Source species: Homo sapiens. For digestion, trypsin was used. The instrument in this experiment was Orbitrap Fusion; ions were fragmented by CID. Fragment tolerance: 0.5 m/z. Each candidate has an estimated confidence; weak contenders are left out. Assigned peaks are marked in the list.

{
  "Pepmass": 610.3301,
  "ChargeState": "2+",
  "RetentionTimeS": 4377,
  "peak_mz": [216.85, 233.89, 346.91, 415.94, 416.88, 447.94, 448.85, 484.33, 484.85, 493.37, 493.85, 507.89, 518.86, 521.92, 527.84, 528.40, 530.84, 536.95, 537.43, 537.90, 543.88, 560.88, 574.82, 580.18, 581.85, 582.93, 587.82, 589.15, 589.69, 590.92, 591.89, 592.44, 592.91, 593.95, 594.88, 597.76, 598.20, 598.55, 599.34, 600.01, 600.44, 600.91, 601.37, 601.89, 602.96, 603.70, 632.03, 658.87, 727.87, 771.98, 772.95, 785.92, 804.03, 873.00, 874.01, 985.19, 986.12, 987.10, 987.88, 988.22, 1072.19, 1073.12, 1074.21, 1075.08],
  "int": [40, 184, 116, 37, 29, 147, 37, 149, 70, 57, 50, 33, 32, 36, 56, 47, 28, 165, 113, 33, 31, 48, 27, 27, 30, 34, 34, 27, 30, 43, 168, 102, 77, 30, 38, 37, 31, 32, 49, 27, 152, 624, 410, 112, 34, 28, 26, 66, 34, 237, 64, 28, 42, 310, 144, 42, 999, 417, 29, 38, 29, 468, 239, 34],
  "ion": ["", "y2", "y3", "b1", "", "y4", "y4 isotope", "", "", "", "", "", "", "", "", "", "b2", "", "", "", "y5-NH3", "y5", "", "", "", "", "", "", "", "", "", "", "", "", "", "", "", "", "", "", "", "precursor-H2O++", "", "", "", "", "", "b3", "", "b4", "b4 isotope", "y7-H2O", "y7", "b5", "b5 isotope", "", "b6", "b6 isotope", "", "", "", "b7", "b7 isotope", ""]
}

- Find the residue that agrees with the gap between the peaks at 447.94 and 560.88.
  Gap: 112.94 | Match: leucine or isoleucine (L/I) | Residue mass: 113.08

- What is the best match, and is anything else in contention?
  - [TMT6plex]-WDQLTLSQ [0.95]